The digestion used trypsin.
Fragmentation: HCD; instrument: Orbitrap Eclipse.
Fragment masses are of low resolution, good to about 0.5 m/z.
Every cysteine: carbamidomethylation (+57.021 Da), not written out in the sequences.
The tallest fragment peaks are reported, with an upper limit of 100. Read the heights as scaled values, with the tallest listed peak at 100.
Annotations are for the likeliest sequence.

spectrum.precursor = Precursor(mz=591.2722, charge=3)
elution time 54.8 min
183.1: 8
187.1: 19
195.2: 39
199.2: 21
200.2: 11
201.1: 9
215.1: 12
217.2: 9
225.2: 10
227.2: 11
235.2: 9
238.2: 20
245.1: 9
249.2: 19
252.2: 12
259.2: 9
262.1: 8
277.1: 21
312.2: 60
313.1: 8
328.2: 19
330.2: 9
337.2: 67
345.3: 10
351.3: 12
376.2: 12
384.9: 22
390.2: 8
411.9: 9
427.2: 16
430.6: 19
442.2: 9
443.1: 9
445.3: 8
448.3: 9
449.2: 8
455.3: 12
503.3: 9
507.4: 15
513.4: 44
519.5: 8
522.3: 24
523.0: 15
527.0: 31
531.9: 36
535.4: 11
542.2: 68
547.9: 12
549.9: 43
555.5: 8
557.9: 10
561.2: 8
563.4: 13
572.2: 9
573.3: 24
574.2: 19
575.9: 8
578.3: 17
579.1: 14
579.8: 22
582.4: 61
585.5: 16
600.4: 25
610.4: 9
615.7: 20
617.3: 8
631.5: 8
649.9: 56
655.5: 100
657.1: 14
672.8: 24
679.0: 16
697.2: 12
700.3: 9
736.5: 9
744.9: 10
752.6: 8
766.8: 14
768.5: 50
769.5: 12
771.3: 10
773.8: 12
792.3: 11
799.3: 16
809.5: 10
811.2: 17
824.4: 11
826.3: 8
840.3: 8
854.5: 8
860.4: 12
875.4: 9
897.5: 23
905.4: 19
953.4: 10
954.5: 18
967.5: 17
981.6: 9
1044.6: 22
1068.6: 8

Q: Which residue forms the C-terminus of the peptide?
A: Arginine (R)

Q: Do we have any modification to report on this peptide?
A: Yes - acetylation on the N-terminus and oxidation on M1.

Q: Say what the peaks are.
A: 312.2 y(2) | 768.5 y(8) | 954.5 y(10) | 513.4 y(11)^2 | 542.2 y(12)^2 | 390.2 b(3) | 610.4 b(14)^2 | 799.3 b(18)^2 | 585.5 p-H2O^3 | 769.5 y(8) 13C

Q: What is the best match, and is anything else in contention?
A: [Acetyl]-M[Oxidation]AEASAAGADAGSAVAAHR (very high, 98%)